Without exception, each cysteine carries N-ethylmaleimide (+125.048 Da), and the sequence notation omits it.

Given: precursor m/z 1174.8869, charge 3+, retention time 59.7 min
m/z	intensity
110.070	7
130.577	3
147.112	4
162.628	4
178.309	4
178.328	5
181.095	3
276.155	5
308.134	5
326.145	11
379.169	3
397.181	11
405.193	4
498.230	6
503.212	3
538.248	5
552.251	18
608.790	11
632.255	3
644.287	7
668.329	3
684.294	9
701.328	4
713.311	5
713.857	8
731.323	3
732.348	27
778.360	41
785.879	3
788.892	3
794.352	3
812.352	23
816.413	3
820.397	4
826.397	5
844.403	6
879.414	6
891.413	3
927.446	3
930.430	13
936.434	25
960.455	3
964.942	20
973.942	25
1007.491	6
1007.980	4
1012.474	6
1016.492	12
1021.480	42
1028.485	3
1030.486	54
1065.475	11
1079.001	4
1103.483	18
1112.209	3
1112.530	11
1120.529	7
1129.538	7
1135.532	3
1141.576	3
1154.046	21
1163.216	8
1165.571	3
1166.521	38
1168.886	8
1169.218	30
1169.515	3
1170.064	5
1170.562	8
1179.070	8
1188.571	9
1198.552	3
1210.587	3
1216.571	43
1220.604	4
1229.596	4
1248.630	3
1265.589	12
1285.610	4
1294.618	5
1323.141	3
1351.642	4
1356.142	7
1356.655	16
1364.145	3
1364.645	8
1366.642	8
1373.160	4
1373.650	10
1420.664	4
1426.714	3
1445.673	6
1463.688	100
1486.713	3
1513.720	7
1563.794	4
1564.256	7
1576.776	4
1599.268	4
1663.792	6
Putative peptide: TSHATGEQPGHIPLGSSSDSLPTVTEGTPEFEEK (99%)
Chemical formula: C150H232N40O58
Bond coverage: 22 of 33
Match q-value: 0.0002
Protein match: 28 kDa ribonucleo protein (FGENESH: predicted gene_5.186, A0A0K3CE30)
Residues: 36-69
Order not fixed by the main ion series: T1-H3, G6-E7, P9-H11, P13-L14, G15-S16, S17-D19, P29-F31
What each peak is:
m/z 147.112: y1
m/z 276.155: y2
m/z 405.193: y3
m/z 778.360: y6
m/z 879.414: y7
m/z 936.434: y8
m/z 1065.475: y9
m/z 1166.521: y10
m/z 1265.589: y11
m/z 1366.642: y12
m/z 1463.688: y13
m/z 732.348: y13^2
m/z 1576.776: y14
m/z 788.892: y14^2
m/z 1663.792: y15
m/z 1154.046: y22^2
m/z 1210.587: y23^2
m/z 1356.142: y26^2
m/z 1599.268: y31^2
m/z 326.145: b3
m/z 397.181: b4
m/z 498.230: b5
m/z 684.294: b7
m/z 812.352: b8
m/z 1103.483: b11
m/z 552.251: b11^2
m/z 1216.571: b12
m/z 608.790: b12^2
m/z 1426.714: b14
m/z 713.857: b14^2
m/z 785.879: b16^2
m/z 930.430: b19^2
m/z 973.942: b20^2
m/z 1030.486: b21^2
m/z 1079.001: b22^2
m/z 1129.538: b23^2
m/z 1179.070: b24^2
m/z 1229.596: b25^2
m/z 1373.160: b28^2
m/z 1445.673: y13-H2O
m/z 308.134: b3-H2O
m/z 379.169: b4-H2O
m/z 794.352: b8-H2O
m/z 1198.552: b12-H2O
m/z 820.397: b17-H2O^2
m/z 964.942: b20-H2O^2
m/z 1021.480: b21-H2O^2
m/z 1120.529: b23-H2O^2
m/z 1170.064: b24-H2O^2
m/z 1170.562: b24-NH3^2
m/z 1220.604: b25-H2O^2
m/z 1285.610: b26-NH3^2
m/z 1364.145: b28-H2O^2
m/z 1364.645: b28-NH3^2
m/z 1188.571: a12
m/z 1168.886: parent-H2O^3
m/z 1169.218: parent-NH3^3
m/z 503.212: internal PEFE
m/z 632.255: internal PEFEE
m/z 110.070: immonium H
m/z 1356.655: y26^2 iso1
m/z 1373.650: b28^2 iso1

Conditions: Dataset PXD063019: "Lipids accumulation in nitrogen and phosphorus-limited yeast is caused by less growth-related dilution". Species in the dataset: Yarrowia lipolytica and Rhodotorula toruloides. Recorded for this sample: strain: IFO0880; material: cells; method: label-free data-dependent acquisition, Orbitrap Fusion Lumos. The sample was digested using trypsin. Ions fragmented via HCD.